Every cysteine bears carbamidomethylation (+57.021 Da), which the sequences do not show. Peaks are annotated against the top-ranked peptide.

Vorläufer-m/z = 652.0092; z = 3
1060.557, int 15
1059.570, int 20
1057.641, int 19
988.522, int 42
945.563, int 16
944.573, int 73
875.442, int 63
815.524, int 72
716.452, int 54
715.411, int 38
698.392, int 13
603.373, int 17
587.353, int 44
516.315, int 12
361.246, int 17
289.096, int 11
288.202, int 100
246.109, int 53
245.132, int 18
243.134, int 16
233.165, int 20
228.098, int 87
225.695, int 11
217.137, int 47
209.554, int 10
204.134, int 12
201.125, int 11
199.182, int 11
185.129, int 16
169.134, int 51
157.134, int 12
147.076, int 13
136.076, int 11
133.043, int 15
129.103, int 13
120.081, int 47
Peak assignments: 288.202 (y2), 875.442 (y7), 217.137 (a2), 587.353 (y5), 988.522 (y8), 715.411 (y6), 1059.570 (y9), 245.132 (b2), 133.043 (C(cam) immonium), 698.392 (y6-NH3), 516.315 (y4), 136.076 (Y immonium)
Sequence: LMSSTYLVALCQAIDLR
Match probability: 65%
Alternatives: IMSSTYLVALCQAIDLR (35%)

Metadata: In terms of species, the sample is from Solanum lycopersicum. Conditions of this sample: strain: Micro-Tom; material: stamens from 10 mm floral buds. Digest: trypsin. Spectra from Q Exactive.